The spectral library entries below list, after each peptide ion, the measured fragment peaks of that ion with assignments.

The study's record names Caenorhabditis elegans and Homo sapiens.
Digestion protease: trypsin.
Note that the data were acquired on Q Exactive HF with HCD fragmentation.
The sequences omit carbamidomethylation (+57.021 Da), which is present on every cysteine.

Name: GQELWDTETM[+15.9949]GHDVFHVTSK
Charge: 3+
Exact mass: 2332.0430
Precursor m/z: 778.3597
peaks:
169.061 [0.333] = b2-NH3
171.113 [0.164]
175.120 [0.181]
185.129 [0.195]
186.088 [0.676] = b2
197.129 [0.197]
199.108 [0.105]
199.181 [0.128]
201.124 [0.106]
202.083 [0.119]
214.156 [0.159]
215.140 [0.158]
223.108 [0.739]
227.102 [0.162]
234.145 [0.122] = y2
251.103 [1.000]
267.116 [0.129]
269.115 [0.099]
295.112 [0.226]
297.112 [0.153]
298.104 [0.205] = b3-NH3
315.130 [0.438] = b3
315.167 [0.098]
333.214 [0.112]
335.192 [0.333] = y3
350.171 [0.882]
364.133 [0.140]
366.133 [0.126]
393.215 [0.098]
403.200 [0.146]
414.233 [0.119]
421.208 [0.683]
434.261 [0.418] = y4
497.757 [0.266]
535.291 [0.104]
571.320 [0.134] = y5
686.298 [0.164]
718.396 [0.095] = y6
762.433 [0.125]
763.446 [0.213]
802.876 [0.107] = y14(2+)
813.442 [0.096]
828.393 [0.130] = y15-CH4SO(2+)
860.389 [0.105] = y15(2+)
892.482 [0.103]
921.431 [0.149] = y16-CH4SO(2+)
930.508 [0.162]
932.485 [0.138] = y8
948.502 [0.304]
949.506 [0.648]
953.430 [0.150] = y16(2+)
994.513 [0.193]
1019.541 [0.281]
1020.544 [0.747]
1021.546 [0.805]
1042.539 [0.479]
1057.534 [0.203]
1058.533 [0.466]
1059.534 [0.499]
1126.566 [0.103] = y10
1133.624 [0.214]
1134.628 [0.312]
1204.660 [0.204]
1205.670 [0.311]
$$$$
Posterior probability: 0.99

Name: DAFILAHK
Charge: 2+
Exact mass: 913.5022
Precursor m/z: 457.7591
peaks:
70.066 [0.044]
72.082 [0.035]
84.045 [0.015]
84.081 [0.065] = imm K-NH3
86.097 [0.218] = imm L/I
88.040 [0.042] = a1
99.055 [0.015]
100.076 [0.018]
101.072 [0.012]
101.108 [0.012] = imm K
102.055 [0.028]
102.091 [0.016]
110.072 [0.191] = imm H
114.055 [0.013]
120.081 [1.000] = imm F
129.102 [0.072] = y1-H2O
130.087 [0.056] = y1-NH3
136.076 [0.015]
138.066 [0.017]
141.066 [0.079]
143.118 [0.015]
147.113 [0.102] = y1
156.077 [0.057]
159.077 [0.609] = a2
175.119 [0.024]
181.109 [0.032] = internal AH-CO
187.071 [0.276] = b2
191.118 [0.050] = internal AF-CO
192.078 [0.021]
199.181 [0.013]
200.141 [0.012]
209.104 [0.119] = internal AH
210.045 [0.017]
219.113 [0.028] = internal AF
227.113 [0.026]
233.165 [0.209] = internal FI-CO
248.151 [0.013]
261.159 [0.073] = internal FI
266.161 [0.155] = y2-H2O
284.136 [0.013]
284.172 [0.295] = y2
289.119 [0.049]
291.192 [0.015] = y5(2+)
322.187 [0.118] = internal LAH
334.140 [0.132] = b3
337.198 [0.032] = y3-H2O
340.199 [0.020]
355.209 [0.168] = y3
357.242 [0.018]
364.726 [0.041] = y6(2+)
374.244 [0.034] = internal FIL
407.278 [0.042]
435.273 [0.044] = internal ILAH
439.256 [0.013]
440.234 [0.019]
445.285 [0.013]
450.282 [0.021] = y4-H2O
453.282 [0.022]
468.293 [0.322] = y4
554.348 [0.021]
563.364 [0.017]
581.378 [0.214] = y5
582.363 [0.035]
728.449 [0.102] = y6
$$$$
Posterior probability: 0.99

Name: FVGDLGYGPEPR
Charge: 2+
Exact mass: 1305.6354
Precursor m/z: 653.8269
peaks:
101.072 [0.120]
102.056 [0.061] = imm E
110.072 [0.289]
119.082 [0.260]
120.081 [0.916] = imm F
129.066 [0.033]
129.103 [0.123]
130.086 [0.083]
131.082 [0.034]
133.043 [0.035]
136.076 [0.090] = imm Y
145.097 [0.059]
147.113 [0.114]
159.076 [0.040]
159.113 [0.030]
169.134 [0.027]
171.077 [0.047]
175.119 [0.105] = y1
187.108 [0.035]
197.129 [0.032]
201.124 [0.044]
210.056 [0.045]
212.139 [0.030]
219.149 [1.000] = a2
223.156 [0.050]
227.102 [0.037] = internal PE
230.113 [0.041]
234.091 [0.028]
240.098 [0.045]
247.144 [0.250] = b2
251.151 [0.032]
252.109 [0.050]
255.145 [0.086] = y2-NH3
257.161 [0.031]
258.145 [0.061]
262.087 [0.066]
267.109 [0.030]
269.106 [0.045]
272.125 [0.079] = internal VGD
272.172 [0.424] = y2
286.140 [0.043] = internal GDL
304.165 [0.030] = b3
331.106 [0.032]
343.161 [0.029] = internal GDLG
375.235 [0.030]
376.220 [0.041]
398.150 [0.027]
419.192 [0.107] = b4
498.273 [0.061] = y4
504.291 [0.030]
538.261 [0.043] = y5-NH3
555.291 [0.217] = y5
616.384 [0.031]
718.352 [0.134] = y6
775.374 [0.381] = y7
846.489 [0.028]
888.459 [0.288] = y8
912.427 [0.050]
932.498 [0.039]
933.510 [0.048]
1003.469 [0.064]
1042.492 [0.028] = y10-H2O
1060.508 [0.676] = y10
1159.575 [0.043] = y11
$$$$
Posterior probability: 0.99

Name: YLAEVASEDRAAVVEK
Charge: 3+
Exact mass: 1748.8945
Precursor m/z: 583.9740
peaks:
129.103 [0.260] = y1-H2O
130.086 [0.192] = y1-NH3
131.118 [0.051]
136.076 [1.000] = imm Y
143.118 [0.059] = internal VA-CO
147.113 [0.266] = y1
155.082 [0.044]
157.097 [0.031]
157.134 [0.053] = internal LA-CO
169.134 [0.058]
171.113 [0.080] = internal VA
173.092 [0.087] = internal AE-CO
173.129 [0.045]
175.119 [0.135]
183.113 [0.043]
183.149 [0.065]
185.129 [0.068] = internal LA
185.165 [0.174]
197.129 [0.053]
201.087 [0.189] = internal AE
201.122 [0.097] = internal EV-CO
211.144 [0.036]
213.160 [0.068]
215.139 [0.044]
216.098 [0.060]
217.134 [0.041]
225.123 [0.039]
229.119 [0.045] = internal EV
240.135 [0.049]
242.151 [0.070] = internal AAV
244.166 [0.045]
249.160 [0.595] = a2
258.113 [0.028]
258.144 [0.176] = y2-H2O
276.156 [0.123] = y2
277.154 [0.181] = b2
300.155 [0.082] = internal AEV
328.187 [0.032] = internal VVE
354.128 [0.078]
356.224 [0.045]
357.178 [0.029]
375.225 [0.073] = y3
486.304 [0.096]
552.285 [0.050] = y10(2+)
587.809 [0.063] = y11(2+)
637.341 [0.088] = y12(2+)
701.858 [0.041] = y13(2+)
715.372 [0.040]
721.348 [0.038]
737.379 [0.175] = y14(2+)
899.456 [0.059]
923.427 [0.037]
925.514 [0.164]
1000.476 [0.053]
1028.498 [0.047]
1071.539 [0.036]
1099.543 [0.079]
1103.566 [0.056] = y10
1127.565 [0.033]
1170.613 [0.035]
1174.611 [0.075] = y11
1198.603 [0.049]
1273.664 [0.033] = y12
1327.637 [0.044]
$$$$
Posterior probability: 0.99

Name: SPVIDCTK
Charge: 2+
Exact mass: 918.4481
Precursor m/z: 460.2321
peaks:
70.062 [0.056]
70.066 [0.910] = imm P
72.081 [0.482] = imm V
79.835 [0.028]
84.081 [0.078] = imm K-NH3
84.127 [0.028]
86.097 [0.139] = imm L/I
129.102 [0.123] = y1-H2O
133.044 [0.066] = imm C(cam)
135.051 [0.027]
147.113 [0.108] = y1
148.297 [0.028]
154.911 [0.028]
157.083 [0.059]
157.097 [1.000] = a2
169.134 [0.574] = internal PV-CO
171.077 [0.030]
185.092 [0.554] = b2
185.165 [0.092] = internal VI-CO
191.183 [0.030]
197.128 [0.297] = internal PV
210.048 [0.080]
213.159 [0.073] = internal VI
229.118 [0.036] = internal ID
230.149 [0.036] = y2-H2O
248.160 [0.196] = y2
266.149 [0.085] = b3-H2O
276.063 [0.045] = internal DC
284.161 [0.174] = b3
286.102 [0.102]
310.211 [0.042] = internal PVI
328.186 [0.050] = internal VID
389.153 [0.066]
399.187 [0.039]
408.192 [0.392] = y3
416.716 [0.355] = y7(2+)
505.208 [0.043] = y4-H2O
506.189 [0.045] = y4-NH3
523.220 [0.477] = y4
636.303 [0.759] = y5
735.371 [0.474] = y6
832.420 [0.038] = y7
$$$$
Posterior probability: 0.99